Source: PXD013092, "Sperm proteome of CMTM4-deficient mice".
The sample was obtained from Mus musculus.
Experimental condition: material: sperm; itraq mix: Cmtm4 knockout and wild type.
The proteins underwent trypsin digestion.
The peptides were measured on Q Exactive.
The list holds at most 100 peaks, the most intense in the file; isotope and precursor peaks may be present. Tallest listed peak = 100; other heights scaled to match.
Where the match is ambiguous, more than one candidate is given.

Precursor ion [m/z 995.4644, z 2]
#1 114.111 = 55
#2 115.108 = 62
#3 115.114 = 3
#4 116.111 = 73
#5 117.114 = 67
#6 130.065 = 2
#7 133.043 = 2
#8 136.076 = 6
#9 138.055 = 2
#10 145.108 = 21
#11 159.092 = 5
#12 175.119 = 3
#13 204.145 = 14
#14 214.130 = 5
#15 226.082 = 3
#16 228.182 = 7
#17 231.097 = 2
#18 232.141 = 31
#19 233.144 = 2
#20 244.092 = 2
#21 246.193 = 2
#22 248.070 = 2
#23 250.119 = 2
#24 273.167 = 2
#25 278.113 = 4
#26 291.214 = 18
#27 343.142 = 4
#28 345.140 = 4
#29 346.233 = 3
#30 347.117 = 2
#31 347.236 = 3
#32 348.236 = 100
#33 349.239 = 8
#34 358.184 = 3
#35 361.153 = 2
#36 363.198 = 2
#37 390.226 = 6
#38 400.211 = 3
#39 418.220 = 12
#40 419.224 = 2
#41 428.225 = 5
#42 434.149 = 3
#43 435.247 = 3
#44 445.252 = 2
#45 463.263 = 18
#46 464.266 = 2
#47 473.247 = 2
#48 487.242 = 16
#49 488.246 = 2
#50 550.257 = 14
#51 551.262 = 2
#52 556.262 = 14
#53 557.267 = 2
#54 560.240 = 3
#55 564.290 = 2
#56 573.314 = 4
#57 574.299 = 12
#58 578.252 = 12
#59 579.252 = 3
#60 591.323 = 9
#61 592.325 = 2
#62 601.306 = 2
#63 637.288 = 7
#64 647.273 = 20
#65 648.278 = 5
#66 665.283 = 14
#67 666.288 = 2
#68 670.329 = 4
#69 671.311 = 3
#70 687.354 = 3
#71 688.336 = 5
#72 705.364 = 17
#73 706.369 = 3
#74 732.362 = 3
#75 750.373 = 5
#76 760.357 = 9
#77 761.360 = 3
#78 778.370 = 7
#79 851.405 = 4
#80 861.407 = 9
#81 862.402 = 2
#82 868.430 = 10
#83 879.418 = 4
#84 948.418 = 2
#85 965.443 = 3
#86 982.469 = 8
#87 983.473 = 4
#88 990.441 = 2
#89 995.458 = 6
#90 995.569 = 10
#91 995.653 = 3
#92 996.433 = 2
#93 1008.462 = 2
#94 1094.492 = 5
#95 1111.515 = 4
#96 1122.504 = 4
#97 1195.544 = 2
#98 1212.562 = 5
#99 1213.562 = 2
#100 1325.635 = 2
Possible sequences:
  [+144.1021]-SWC[+57.0215]SLTENYNQDGK[+144.1021] [almost certain, 99%]
PTMs: an iTRAQ 4-plex tag on the N-terminus, carbamidomethylation on C3 and an iTRAQ 4-plex tag on K14 | Elemental formula: C79[13C]6H128N22[15N]2O29S | Error: +0.0 ppm | Bond coverage: 13 of 13 | Precursor neutral mass: 1988.914 Da | Order not fixed by the main ion series: none
Explained peaks: 114.111 -> reporter; 115.108 -> reporter; 115.114 -> reporter; 116.111 -> reporter; 117.114 -> reporter; 133.043 -> imm. C(cam); 136.076 -> imm. Y; 145.108 -> cleaved tag; 159.092 -> imm. W; 204.145 -> a1; 226.082 -> EN-H2O internal; 231.097 -> TE internal; 232.141 -> b1; 233.144 -> b1 isotope; 244.092 -> EN internal; 248.070 -> C[+57.0215]S internal; 250.119 -> NY-CO internal; 278.113 -> NY internal; 291.214 -> y1; 343.142 -> C[+57.0215]SL-H2O internal; 345.140 -> TEN internal; 347.117 -> WC[+57.0215] internal; 348.236 -> y2; 349.239 -> y2 isotope; 361.153 -> C[+57.0215]SL internal; 390.226 -> a2; 400.211 -> b2-H2O; 418.220 -> b2; 419.224 -> b2 isotope; 434.149 -> WC[+57.0215]S internal; 445.252 -> y3-H2O; 463.263 -> y3; 464.266 -> y3 isotope; 550.257 -> a3; 551.262 -> a3 isotope; 556.262 -> y8++; 560.240 -> b3-H2O; 573.314 -> y4-H2O; 574.299 -> y4-NH3; 578.252 -> b3; 579.252 -> b3 isotope; 591.323 -> y4; 592.325 -> y4 isotope; 637.288 -> a4; 647.273 -> b4-H2O; 648.278 -> b4-H2O isotope; 665.283 -> b4; 666.288 -> b4 isotope; 687.354 -> y5-H2O; 688.336 -> y5-NH3; 705.364 -> y5; 706.369 -> y5 isotope; 750.373 -> a5; 760.357 -> b5-H2O; 761.360 -> b5-H2O isotope; 778.370 -> b5; 851.405 -> y6-NH3; 861.407 -> b6-H2O; 868.430 -> y6; 879.418 -> b6; 965.443 -> y7-NH3; 982.469 -> y7; 983.473 -> y7 isotope; 990.441 -> b7-H2O; 995.458 -> precursor++; 1008.462 -> b7; 1094.492 -> y8-NH3; 1111.515 -> y8; 1122.504 -> b8; 1195.544 -> y9-NH3; 1212.562 -> y9; 1213.562 -> y9 isotope; 1325.635 -> y10